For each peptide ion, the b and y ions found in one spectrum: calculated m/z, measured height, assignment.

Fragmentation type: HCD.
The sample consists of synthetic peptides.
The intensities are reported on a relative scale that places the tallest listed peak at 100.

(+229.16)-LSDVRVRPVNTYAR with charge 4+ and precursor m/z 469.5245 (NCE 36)
175.119 13 y1
246.156 7 y2
343.254 8 b1
400.745 2 b5++
409.219 7 y3
430.286 7 b2
444.262 100 y11+++
488.770 2 y8++
510.267 8 y4
538.304 10 y9++
545.313 87 b3
624.310 10 y5
723.378 2 y6
820.431 7 y7

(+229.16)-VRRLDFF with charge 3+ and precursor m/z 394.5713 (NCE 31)
166.086 86 y1
313.155 14 y2
321.224 21 b3++
377.766 21 b4++
435.280 100 b5++
508.814 7 b6++

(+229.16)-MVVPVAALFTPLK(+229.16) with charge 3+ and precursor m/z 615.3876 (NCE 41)
293.710 13 y3++
361.211 9 b1
376.276 51 y1
460.279 33 b2
489.360 25 y2
559.348 100 b3
586.413 74 y3
656.400 3 b4
687.460 20 y4
755.469 40 b5
826.506 32 b6
897.543 33 b7
1010.627 4 b8

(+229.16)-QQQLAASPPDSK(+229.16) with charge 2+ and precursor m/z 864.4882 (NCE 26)
358.229 19 b1
376.276 7 y1
463.308 90 y2
486.287 14 b2
578.335 2 y3
614.346 18 b3
675.387 7 y4
685.878 1 y11++
727.430 30 b4
772.440 100 y5
798.467 34 b5
859.472 39 y6
869.504 39 b6
930.509 25 y7
956.536 83 b7
1001.547 25 y8
1053.589 1 b8
1114.631 10 y9
1242.689 7 y10
1265.669 41 b10
1352.701 3 b11
1370.748 8 y11

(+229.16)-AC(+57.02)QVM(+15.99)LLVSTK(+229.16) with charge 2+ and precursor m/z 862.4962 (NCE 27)
301.207 40 b1
376.276 51 y1
461.238 21 b2
477.323 36 y2
564.355 100 y3
589.297 35 b3
663.424 53 y4
688.365 46 b4
712.396 4 y10++
776.508 35 y5
835.400 19 b5
889.592 19 y6
948.484 18 b6
1036.627 12 y7
1061.568 18 b7
1135.696 5 y8
1160.637 21 b8
1247.669 5 b9
1263.754 3 y9
1348.717 3 b10
1423.785 6 y10

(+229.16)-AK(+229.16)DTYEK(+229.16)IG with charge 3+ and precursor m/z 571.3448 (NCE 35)
301.207 5 b1
329.736 6 b2++
387.250 100 b3++
437.774 9 b4++
519.305 8 b5++
546.381 7 y3
583.827 16 b6++
675.424 6 y4
706.414 4 y8++
773.492 2 b3
838.487 4 y5
939.535 14 y6
1054.562 2 y7
1166.646 2 b6

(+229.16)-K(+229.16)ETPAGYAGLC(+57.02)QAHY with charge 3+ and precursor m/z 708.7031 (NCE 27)
182.081 10 y1
294.218 3 b1++
319.140 96 y2
358.739 20 b2++
390.177 22 y3
409.263 56 b3++
493.308 24 b5++
518.236 6 y4
521.818 13 b6++
603.350 34 b7++
638.869 34 b8++
667.379 70 b9++
678.266 6 y5
716.471 4 b2
723.922 66 b10++
803.937 33 b11++
817.518 10 b3
848.372 8 y7
867.966 56 b12++
903.485 100 b13++
919.409 9 y8
1205.693 4 b7
1307.584 9 y12